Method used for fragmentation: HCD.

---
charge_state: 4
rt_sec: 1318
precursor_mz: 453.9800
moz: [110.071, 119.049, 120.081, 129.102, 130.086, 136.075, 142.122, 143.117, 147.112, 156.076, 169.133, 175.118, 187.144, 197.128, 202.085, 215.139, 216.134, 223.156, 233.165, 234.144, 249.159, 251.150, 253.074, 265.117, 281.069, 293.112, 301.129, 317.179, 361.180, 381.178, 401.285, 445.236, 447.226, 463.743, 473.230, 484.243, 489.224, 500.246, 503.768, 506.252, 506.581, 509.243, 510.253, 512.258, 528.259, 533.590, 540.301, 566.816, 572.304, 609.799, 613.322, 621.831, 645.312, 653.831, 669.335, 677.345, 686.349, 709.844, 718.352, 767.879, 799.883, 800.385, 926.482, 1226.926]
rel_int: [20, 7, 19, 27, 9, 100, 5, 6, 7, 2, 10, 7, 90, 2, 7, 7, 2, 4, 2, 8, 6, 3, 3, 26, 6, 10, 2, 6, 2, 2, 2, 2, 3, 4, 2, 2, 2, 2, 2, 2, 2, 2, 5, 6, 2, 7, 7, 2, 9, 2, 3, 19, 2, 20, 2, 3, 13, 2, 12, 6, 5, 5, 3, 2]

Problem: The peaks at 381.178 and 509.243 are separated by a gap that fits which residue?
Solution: gap=128.065; residue=glutamine (Q); residue mass=128.059

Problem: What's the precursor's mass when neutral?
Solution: 1811.891 Da, found by subtracting 1.00728 from the m/z and multiplying the difference by 4.

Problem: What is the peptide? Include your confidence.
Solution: TIYEYHRVELQM(ox)SK (0.99)

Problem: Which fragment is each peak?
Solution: 110.07 (immonium H), 129.10 (y1-H2O), 130.09 (y1-NH3), 136.08 (immonium Y), 147.11 (y1), 187.14 (a2), 197.13 (b2-H2O), 215.14 (b2), 216.13 (y2-H2O), 234.14 (y2), 265.12 (int(YE-CO)), 293.11 (int(YE)), 301.13 (int(YH)), 317.18 (y3-CH4SO), 381.18 (y3), 445.24 (y4-CH4SO), 473.23 (b7-H2O 2+), 503.77 (y8 2+), 509.24 (y4), 533.59 (y12 3+), 540.30 (y9-CH4SO 2+), 572.30 (y9 2+), 621.83 (y10-CH4SO 2+), 645.31 (y10-NH3 2+), 653.83 (y10 2+), 686.35 (y11-CH4SO 2+), 709.84 (y11-NH3 2+), 718.35 (y11 2+), 767.88 (y12-CH4SO 2+), 799.88 (y12 2+), 800.39 (y12 2+ isotope)

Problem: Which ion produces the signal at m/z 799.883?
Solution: The m/z 799.883 peak is y12 2+, meaning the last 12 residues (YEYHRVELQMSK), charge 2+.

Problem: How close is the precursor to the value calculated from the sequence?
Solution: The theoretical value, m/z 453.9792, yields a relative error of +1.8 ppm.